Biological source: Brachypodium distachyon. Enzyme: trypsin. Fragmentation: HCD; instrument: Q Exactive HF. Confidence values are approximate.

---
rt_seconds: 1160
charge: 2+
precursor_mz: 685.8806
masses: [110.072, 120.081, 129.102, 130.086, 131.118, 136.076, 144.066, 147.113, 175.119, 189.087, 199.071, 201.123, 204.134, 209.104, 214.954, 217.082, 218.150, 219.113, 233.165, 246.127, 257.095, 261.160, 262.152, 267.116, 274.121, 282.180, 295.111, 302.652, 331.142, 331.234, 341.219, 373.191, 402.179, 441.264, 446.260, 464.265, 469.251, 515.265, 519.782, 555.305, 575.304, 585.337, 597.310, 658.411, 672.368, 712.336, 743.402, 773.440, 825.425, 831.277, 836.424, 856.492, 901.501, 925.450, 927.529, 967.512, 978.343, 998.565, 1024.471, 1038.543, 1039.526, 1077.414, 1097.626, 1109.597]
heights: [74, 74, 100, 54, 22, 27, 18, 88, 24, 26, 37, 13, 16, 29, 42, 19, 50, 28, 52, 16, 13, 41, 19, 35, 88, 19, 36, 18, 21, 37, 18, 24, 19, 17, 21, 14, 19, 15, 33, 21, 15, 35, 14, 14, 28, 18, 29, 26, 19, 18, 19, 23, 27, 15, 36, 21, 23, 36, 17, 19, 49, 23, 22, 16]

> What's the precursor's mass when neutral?
Using (m/z − 1.00728) × 2, the mass is 1369.747 Da.

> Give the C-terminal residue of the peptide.
The residue is lysine (K).

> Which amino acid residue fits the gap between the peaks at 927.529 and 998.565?
Gap: 71.036 | Match: alanine (A) | Residue mass: 71.037

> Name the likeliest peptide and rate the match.
1) IC(cam)VAALASPNAVGK (prob. 99%)

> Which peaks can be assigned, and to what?
y1-18 = 129.102, b2 = 274.121, y1 = 147.113, y1-17 = 130.086, y11 = 998.565, y10 = 927.529, y6 = 585.337, y8 = 743.402, y7 = 672.368, b3 = 373.191, y9 = 856.492, y12 = 1097.626, internal C(cam)VA = 331.142, internal C(cam)VAA = 402.179, a2 = 246.127, y2 = 204.134, b5 = 515.265, y10^2+ = 464.265
Looks chimeric with: LFAHQDIVDLAK, charge 2, m/z 685.38; its peaks: y2 = 218.150, b2 = 261.160, y3 = 331.234, y4 = 446.260, y6 = 658.411, y7 = 773.440, b7 = 825.425, y8 = 901.501, b9 = 1039.526, y10 = 1109.597